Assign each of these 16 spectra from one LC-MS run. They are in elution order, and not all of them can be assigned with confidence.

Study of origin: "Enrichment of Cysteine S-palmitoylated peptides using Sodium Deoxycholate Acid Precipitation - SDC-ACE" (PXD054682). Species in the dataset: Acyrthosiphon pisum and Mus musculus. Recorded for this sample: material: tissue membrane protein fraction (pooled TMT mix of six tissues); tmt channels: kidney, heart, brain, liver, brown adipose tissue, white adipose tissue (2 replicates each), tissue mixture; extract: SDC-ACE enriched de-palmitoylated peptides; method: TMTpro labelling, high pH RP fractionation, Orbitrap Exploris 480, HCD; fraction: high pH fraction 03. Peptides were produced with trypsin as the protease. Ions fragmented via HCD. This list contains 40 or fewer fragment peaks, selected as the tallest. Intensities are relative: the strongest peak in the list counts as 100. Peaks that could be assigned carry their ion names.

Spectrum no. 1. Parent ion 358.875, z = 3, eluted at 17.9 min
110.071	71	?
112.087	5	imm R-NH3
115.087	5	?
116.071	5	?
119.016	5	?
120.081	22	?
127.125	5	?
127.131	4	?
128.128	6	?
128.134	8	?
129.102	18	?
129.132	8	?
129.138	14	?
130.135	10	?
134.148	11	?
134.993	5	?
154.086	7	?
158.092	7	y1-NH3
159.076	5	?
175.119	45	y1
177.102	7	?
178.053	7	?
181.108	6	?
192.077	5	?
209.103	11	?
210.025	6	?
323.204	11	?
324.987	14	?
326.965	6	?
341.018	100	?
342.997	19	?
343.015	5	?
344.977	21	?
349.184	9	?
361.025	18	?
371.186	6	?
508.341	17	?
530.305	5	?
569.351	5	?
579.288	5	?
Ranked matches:
1. LKEAGC(cam)KLR (prob. 55%)
Observed mass: 1073.603 Da

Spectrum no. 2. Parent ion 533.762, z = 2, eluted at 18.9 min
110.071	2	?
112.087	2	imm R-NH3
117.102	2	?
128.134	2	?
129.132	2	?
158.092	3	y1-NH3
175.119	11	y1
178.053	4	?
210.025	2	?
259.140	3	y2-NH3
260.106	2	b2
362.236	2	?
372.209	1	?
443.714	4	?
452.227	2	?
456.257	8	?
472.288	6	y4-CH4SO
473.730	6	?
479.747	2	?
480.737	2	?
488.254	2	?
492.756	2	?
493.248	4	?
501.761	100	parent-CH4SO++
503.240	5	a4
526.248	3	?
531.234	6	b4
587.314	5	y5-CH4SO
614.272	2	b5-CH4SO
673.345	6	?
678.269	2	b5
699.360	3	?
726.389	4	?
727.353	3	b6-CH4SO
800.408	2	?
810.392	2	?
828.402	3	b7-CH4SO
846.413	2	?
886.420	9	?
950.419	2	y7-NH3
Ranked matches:
1. VC(cam)RDM(ox)ITR (prob. 90%)
Calculated monoisotopic mass: 1065.5059 Da | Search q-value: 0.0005 | Observed mass: 1065.509 Da

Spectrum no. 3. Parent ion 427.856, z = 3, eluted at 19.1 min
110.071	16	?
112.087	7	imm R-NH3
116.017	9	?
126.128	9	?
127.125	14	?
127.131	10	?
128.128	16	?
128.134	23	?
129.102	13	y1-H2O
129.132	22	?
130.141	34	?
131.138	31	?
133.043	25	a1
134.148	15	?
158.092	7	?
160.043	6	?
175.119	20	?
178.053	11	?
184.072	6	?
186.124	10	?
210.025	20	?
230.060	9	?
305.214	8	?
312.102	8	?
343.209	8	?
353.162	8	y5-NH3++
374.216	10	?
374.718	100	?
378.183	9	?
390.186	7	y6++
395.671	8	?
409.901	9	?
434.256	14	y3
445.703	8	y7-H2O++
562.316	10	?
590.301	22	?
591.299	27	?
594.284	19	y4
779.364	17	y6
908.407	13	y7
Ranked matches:
1. C(cam)NVEGQC(cam)MRK (prob. 90%)
Calculated monoisotopic mass: 1280.5424 Da | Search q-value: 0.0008 | Observed mass: 1280.546 Da

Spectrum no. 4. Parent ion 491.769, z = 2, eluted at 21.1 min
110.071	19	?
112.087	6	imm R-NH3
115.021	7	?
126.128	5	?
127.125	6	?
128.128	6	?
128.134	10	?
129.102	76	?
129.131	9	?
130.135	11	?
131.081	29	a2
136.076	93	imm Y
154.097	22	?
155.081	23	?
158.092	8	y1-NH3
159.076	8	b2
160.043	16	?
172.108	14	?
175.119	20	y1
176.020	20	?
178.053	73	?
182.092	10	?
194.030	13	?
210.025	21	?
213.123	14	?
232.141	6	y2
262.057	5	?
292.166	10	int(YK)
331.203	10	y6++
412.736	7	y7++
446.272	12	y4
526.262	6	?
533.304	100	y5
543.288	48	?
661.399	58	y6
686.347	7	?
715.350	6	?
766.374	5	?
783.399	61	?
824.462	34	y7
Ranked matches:
1. SAYKSTIGR (prob. 99%)
Calculated monoisotopic mass: 981.5243 Da | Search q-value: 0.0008 | Observed mass: 981.523 Da

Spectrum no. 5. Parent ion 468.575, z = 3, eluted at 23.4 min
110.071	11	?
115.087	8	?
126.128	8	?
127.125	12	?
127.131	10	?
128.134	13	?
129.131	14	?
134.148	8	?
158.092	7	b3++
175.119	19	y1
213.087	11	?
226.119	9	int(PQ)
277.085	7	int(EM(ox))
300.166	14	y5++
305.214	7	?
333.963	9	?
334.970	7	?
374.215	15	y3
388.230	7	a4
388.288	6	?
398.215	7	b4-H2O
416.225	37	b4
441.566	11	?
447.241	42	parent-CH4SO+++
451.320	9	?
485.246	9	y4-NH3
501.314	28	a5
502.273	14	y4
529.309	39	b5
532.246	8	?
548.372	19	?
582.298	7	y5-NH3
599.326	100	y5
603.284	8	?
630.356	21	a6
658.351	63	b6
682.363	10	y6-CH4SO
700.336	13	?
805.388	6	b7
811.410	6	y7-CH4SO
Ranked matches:
1. RASTIEM(ox)PQQAR (prob. 99%)
Calculated monoisotopic mass: 1402.6987 Da | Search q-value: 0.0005 | Observed mass: 1402.703 Da

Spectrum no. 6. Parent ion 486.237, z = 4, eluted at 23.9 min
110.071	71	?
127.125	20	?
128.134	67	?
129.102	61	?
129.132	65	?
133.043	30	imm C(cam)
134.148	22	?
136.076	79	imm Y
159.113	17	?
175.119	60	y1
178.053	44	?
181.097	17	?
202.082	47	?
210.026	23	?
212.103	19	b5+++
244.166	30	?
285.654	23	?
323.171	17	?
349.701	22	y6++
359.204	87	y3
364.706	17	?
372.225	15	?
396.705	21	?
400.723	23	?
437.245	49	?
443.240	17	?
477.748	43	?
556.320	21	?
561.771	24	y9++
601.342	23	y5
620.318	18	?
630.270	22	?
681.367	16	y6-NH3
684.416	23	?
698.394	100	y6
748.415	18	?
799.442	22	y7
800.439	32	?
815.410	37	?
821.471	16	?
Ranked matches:
1. DRKSM(ox)SVYC(cam)TPNKPSR (prob. 90%)
Calculated monoisotopic mass: 1940.9197 Da | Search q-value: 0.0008 | Observed mass: 1940.919 Da

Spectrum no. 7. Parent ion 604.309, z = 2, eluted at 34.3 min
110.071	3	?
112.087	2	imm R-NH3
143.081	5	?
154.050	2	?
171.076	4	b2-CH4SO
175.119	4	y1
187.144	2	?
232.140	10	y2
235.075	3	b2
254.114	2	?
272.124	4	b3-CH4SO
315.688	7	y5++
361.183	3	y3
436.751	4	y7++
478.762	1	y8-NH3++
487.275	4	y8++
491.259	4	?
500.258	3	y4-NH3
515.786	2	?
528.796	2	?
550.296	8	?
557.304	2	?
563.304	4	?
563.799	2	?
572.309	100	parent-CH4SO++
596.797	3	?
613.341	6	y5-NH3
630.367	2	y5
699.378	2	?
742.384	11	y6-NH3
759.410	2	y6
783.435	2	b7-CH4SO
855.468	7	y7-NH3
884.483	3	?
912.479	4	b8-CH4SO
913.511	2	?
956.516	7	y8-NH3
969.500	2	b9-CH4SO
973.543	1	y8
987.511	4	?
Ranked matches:
1. SM(ox)TLEIREGR (prob. 99%)
Calculated monoisotopic mass: 1206.6027 Da | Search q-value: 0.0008 | Observed mass: 1206.603 Da

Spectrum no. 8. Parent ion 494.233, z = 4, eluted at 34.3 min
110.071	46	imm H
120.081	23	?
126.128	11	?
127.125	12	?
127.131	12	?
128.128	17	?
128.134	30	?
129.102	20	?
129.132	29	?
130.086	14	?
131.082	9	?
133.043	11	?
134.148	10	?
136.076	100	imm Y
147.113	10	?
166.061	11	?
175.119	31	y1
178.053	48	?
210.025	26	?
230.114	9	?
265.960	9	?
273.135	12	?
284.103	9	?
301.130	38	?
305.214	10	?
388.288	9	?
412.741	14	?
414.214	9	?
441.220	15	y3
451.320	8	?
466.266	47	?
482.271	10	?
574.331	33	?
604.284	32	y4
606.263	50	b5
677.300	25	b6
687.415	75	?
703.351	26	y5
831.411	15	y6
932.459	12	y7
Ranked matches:
1. YRNGDAYTTTQVYHER (prob. 99%)
Calculated monoisotopic mass: 1972.9028 Da | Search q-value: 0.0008 | Observed mass: 1972.903 Da

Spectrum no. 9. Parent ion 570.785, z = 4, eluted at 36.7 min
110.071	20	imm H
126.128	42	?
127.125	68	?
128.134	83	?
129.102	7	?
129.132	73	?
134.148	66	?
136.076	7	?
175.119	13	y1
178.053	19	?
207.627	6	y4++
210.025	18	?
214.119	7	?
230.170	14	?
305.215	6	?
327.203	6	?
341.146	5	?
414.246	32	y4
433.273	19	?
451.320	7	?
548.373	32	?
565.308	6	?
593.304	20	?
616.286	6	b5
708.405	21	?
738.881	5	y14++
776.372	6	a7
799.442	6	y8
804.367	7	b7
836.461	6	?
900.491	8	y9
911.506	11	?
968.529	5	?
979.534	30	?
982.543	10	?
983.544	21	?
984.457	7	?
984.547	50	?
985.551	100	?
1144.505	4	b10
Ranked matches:
1. AC(cam)REVSTPQDVHTTQGVPAAR (prob. 90%)
Calculated monoisotopic mass: 2279.1077 Da | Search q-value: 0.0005 | Observed mass: 2279.111 Da

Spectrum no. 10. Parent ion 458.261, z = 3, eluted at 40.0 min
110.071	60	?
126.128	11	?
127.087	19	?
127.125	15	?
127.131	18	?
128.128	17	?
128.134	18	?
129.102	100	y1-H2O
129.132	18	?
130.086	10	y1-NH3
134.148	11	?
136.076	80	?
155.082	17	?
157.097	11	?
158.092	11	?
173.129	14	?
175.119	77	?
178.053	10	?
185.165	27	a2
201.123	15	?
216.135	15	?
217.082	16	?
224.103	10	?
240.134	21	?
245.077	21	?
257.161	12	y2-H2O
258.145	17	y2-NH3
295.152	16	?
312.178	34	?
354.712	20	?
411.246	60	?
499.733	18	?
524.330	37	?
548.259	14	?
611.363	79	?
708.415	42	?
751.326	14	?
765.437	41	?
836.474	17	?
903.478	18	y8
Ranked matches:
1. LVEKGETDLIQK (prob. 60%)
Observed mass: 1371.761 Da

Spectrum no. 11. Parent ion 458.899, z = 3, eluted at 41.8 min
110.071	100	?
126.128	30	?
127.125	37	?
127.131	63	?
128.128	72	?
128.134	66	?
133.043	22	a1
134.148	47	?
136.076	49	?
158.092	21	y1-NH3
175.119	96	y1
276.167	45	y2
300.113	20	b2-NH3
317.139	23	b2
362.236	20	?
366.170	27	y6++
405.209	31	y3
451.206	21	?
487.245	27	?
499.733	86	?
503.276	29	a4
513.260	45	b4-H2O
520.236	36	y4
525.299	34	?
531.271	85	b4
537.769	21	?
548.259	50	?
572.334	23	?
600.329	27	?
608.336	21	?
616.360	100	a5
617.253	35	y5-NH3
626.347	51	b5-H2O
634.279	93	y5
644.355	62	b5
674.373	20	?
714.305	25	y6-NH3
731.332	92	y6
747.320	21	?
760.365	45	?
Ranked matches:
1. C(cam)RITLPNDETR (prob. 99%)
Calculated monoisotopic mass: 1373.6721 Da | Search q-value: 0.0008 | Observed mass: 1373.675 Da

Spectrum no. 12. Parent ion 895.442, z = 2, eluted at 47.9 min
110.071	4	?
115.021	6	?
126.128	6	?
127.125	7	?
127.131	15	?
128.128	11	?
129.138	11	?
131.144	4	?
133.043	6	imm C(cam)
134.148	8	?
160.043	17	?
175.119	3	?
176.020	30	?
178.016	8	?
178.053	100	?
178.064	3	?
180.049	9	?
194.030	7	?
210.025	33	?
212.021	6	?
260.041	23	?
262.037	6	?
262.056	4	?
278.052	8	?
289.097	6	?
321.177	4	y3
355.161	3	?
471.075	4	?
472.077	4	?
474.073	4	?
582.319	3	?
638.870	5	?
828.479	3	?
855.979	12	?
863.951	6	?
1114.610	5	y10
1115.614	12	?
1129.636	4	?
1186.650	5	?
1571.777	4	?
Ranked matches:
1. TSC(cam)QQAPEQVQVLSSK (prob. 60%)
2. M(ox)SMHTEAAEVLLERR with an M+1 precursor (prob. 5%)
Different peptides fit this precursor.
Observed mass: 1788.869 Da

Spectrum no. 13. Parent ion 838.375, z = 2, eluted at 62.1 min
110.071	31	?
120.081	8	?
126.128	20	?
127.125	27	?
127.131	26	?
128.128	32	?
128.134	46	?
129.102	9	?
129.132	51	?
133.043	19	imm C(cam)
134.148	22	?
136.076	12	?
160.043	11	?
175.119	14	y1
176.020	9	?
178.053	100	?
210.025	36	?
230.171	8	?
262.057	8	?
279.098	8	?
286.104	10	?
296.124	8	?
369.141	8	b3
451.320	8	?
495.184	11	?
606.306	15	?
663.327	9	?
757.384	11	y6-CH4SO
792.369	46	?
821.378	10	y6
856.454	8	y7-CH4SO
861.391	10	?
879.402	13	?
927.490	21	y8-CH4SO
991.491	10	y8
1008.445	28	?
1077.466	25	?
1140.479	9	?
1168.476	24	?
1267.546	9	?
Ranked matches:
1. (pyro)-QQEC(cam)GVAVLEQM(ox)ER (prob. 90%)
Calculated monoisotopic mass: 1674.7342 Da | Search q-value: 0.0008 | Observed mass: 1674.735 Da

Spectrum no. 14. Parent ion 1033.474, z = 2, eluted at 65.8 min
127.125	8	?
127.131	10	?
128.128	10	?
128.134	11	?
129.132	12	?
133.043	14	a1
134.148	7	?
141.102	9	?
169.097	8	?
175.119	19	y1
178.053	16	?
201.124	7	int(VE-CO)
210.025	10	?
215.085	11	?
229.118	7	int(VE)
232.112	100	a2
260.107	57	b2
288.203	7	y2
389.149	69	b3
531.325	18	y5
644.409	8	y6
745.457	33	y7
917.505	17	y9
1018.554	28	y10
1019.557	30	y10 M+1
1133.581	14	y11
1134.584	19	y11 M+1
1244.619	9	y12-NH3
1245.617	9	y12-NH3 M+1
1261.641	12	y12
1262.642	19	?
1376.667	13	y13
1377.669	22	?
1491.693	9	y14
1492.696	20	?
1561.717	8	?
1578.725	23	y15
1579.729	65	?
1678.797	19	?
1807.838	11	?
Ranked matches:
1. C(cam)VEVSDDQDTGDTLGSVLR (prob. 99%)
Calculated monoisotopic mass: 2064.9270 Da | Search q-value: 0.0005 | Observed mass: 2064.933 Da

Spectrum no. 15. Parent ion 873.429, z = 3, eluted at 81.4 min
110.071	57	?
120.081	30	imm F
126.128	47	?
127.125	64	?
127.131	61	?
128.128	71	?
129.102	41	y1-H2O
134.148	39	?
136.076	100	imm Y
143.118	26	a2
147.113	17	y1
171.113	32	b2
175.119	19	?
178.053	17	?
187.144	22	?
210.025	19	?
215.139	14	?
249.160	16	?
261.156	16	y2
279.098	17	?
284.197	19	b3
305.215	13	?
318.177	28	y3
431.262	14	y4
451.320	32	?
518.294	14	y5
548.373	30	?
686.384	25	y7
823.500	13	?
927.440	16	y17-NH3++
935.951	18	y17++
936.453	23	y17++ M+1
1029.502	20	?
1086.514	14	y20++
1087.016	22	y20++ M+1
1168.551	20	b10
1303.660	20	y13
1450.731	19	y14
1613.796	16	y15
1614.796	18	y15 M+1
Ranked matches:
1. IGLYDSVQEYFSSGRETPASLGNK (prob. 99%)
Calculated monoisotopic mass: 2617.2660 Da | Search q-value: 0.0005 | Observed mass: 2617.265 Da

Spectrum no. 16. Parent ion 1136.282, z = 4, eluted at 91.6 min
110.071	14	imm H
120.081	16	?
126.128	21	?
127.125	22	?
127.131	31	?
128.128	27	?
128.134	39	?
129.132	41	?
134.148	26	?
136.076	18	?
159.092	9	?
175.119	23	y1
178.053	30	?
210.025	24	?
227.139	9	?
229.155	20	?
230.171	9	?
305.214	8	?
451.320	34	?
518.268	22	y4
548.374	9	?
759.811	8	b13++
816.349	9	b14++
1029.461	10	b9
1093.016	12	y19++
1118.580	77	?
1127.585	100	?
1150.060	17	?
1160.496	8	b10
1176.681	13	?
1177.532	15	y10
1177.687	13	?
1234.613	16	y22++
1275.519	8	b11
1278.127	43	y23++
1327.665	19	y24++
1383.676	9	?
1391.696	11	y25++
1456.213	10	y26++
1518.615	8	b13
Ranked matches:
1. VTNDARENEMDENLEQVSGIIGNLRHMALDMGNEIDTQNR (prob. 90%)
Calculated monoisotopic mass: 4541.0969 Da | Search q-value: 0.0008 | Observed mass: 4541.099 Da